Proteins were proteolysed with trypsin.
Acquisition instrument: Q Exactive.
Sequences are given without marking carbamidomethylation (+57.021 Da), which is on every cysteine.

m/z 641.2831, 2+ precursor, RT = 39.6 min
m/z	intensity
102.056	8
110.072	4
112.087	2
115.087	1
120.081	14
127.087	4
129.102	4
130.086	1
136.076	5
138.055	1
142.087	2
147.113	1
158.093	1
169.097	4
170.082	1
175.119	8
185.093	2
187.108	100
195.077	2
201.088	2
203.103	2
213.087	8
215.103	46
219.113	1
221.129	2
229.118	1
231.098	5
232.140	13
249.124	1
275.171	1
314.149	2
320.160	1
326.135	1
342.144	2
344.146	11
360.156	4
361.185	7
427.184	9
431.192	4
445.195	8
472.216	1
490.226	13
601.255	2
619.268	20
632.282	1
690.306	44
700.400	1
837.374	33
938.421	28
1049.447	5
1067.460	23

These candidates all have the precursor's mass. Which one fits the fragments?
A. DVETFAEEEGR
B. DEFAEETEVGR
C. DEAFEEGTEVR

Result: A, DVETFAEEEGR.

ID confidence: 99%
Peak identities: 102.056 (imm(E)), 112.087 (imm(R-NH3)), 120.081 (imm(F)), 158.093 (y1-NH3), 175.119 (y1), 187.108 (a2), 201.088 (int. AE), 203.103 (int. ET-CO), 213.087 (int. ET-H2O), 215.103 (b2), 219.113 (int. FA), 221.129 (int. TF-CO), 229.118 (int. VE), 231.098 (int. ET), 232.140 (y2), 249.124 (int. TF), 320.160 (int. TFA), 326.135 (b3-H2O), 344.146 (b3), 361.185 (y3), 427.184 (b4-H2O), 445.195 (b4), 472.216 (y4-H2O), 490.226 (y4), 601.255 (y5-H2O), 619.268 (y5), 632.282 (precursor-H2O^2), 690.306 (y6), 837.374 (y7), 938.421 (y8), 1049.447 (y9-H2O), 1067.460 (y9)